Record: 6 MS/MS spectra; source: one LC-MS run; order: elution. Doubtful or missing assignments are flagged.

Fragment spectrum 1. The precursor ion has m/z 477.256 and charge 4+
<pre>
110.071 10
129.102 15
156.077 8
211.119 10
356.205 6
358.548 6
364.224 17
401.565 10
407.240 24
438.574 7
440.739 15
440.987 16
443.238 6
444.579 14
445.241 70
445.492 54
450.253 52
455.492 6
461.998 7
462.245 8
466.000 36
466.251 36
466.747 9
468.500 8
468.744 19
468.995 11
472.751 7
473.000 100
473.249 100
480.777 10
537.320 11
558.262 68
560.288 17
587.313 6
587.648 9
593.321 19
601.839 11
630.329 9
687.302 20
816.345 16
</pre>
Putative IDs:
1. ARGASDEEIKRAYRRQ (very likely)
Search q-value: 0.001
Peak annotations: {"211.119": "b2-NH3", "356.205": "b4", "364.224": "y8³⁺", "407.240": "y9³⁺", "443.238": "b5", "450.253": "y10³⁺", "472.751": "p-H2O⁴⁺", "473.000": "p-NH3⁴⁺", "473.249": "p-NH3⁴⁺+i", "480.777": "y7-NH3²⁺", "537.320": "y8-NH3²⁺", "558.262": "b6", "560.288": "y14³⁺", "587.313": "b15³⁺", "587.648": "b15³⁺+i", "601.839": "y9-NH3²⁺", "687.302": "b7", "816.345": "b8"}

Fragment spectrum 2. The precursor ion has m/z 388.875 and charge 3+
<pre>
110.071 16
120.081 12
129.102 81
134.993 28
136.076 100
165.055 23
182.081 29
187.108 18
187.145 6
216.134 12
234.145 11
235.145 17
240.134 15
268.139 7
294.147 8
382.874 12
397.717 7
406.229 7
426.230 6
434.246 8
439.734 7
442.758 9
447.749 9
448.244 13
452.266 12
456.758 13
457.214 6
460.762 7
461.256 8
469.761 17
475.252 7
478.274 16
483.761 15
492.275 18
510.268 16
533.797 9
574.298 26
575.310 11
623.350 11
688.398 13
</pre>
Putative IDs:
1. QRQEIRTAY (near certain)
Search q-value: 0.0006
Peak annotations: {"136.076": "imm. Y", "182.081": "y1", "268.139": "b2-NH3", "382.874": "p-H2O³⁺", "397.717": "b6-NH3²⁺", "406.229": "b6²⁺", "447.749": "b7-H2O²⁺", "448.244": "b7-NH3²⁺", "456.758": "b7²⁺", "483.761": "b8-NH3²⁺", "492.275": "b8²⁺", "510.268": "y4", "623.350": "y5"}

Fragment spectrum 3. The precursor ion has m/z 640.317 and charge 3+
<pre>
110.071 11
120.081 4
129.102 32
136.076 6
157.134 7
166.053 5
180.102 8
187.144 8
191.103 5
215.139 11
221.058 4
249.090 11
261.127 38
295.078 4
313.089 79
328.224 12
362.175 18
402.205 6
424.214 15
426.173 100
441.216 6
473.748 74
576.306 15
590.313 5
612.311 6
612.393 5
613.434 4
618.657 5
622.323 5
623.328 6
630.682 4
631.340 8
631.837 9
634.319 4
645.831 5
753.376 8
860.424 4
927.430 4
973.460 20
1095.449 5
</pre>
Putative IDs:
1. (ac)-ASNVTNKTDPRSMNSRV (toss-up)
Peak annotations: {"473.748": "y8²⁺", "634.319": "p-H2O³⁺", "645.831": "y11²⁺", "753.376": "y13²⁺", "973.460": "b9"}

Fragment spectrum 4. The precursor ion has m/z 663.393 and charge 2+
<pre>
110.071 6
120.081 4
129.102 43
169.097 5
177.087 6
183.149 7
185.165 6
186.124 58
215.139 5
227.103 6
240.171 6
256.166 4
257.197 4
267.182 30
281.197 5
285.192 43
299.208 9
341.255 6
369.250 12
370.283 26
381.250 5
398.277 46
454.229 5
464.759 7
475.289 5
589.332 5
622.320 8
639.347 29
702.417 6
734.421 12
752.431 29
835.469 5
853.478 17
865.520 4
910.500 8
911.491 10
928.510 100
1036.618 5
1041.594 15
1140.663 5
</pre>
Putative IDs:
1. GKVIPELNGKLTG (toss-up)
2. GKVLPELNGKLTG (toss-up)
Peak annotations for the leading candidate: {"169.097": "b2-NH3", "177.087": "y2", "186.124": "b2", "215.139": "int LT", "227.103": "int PE", "257.197": "a3", "267.182": "b3-H2O", "285.192": "b3", "299.208": "int GKL", "341.255": "int KVI", "370.283": "a4", "381.250": "b4-NH3", "398.277": "b4", "454.229": "int PELN", "464.759": "y9²⁺", "475.289": "y5", "589.332": "y6", "639.347": "int PELNGK", "702.417": "y7", "910.500": "y9-H2O", "911.491": "y9-NH3", "928.510": "y9", "1036.618": "b10", "1041.594": "y10", "1140.663": "y11"}

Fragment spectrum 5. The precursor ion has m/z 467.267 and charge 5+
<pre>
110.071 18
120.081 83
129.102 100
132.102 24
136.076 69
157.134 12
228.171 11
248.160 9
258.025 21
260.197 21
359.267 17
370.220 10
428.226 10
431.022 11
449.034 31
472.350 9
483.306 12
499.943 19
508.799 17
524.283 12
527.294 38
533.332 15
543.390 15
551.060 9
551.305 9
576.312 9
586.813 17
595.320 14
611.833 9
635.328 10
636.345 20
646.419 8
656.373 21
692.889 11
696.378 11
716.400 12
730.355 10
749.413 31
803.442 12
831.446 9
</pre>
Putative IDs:
1. KIHAGPITKHGEIDYEAIVKL (very likely)
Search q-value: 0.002
Peak annotations: {"110.071": "imm. H", "132.102": "y1", "136.076": "imm. Y", "260.197": "y2", "359.267": "y3", "472.350": "y4", "499.943": "b14³⁺", "543.390": "y5", "749.413": "b14²⁺"}

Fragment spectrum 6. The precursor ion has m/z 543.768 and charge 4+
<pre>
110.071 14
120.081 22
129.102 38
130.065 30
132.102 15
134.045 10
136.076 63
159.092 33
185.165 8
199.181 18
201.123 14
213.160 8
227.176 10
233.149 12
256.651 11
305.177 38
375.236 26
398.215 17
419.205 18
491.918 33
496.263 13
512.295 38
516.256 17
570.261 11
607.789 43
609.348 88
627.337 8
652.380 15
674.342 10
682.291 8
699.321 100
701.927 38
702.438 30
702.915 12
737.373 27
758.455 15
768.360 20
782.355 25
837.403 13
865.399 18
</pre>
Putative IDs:
1. RGPSWDPFRDWYPHSRL (very likely)
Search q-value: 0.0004
Peak annotations: {"110.071": "imm. H", "120.081": "imm. F", "132.102": "y1", "136.076": "imm. Y", "159.092": "imm. W", "256.651": "y4²⁺", "305.177": "y5²⁺", "375.236": "y3", "398.215": "b4", "419.205": "int FRD", "491.918": "y11³⁺", "512.295": "y4", "516.256": "int DPFR", "607.789": "b10²⁺", "609.348": "y5", "682.291": "b6-NH3", "699.321": "b6", "737.373": "y11²⁺", "782.355": "b12²⁺", "865.399": "int PFRDWY"}

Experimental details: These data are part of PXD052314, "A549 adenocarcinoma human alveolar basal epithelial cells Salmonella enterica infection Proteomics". The study covers Escherichia coli and Homo sapiens. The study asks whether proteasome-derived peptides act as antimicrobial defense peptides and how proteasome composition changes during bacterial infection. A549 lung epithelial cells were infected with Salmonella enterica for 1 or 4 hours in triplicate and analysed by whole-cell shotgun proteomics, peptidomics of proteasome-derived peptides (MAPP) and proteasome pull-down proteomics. A549 cells infected with Salmonella enterica; MAPP proteasome-peptide isolation, proteasome pull-down and whole-cell extract; trypsin digestion for shotgun; label-free LC-MS/MS on Orbitrap Exploris 480. Sample conditions: strain: A549; material: cells. No protease step here; the peptides were measured undigested. Which instrument and fragmentation? Orbitrap Exploris 480 and HCD.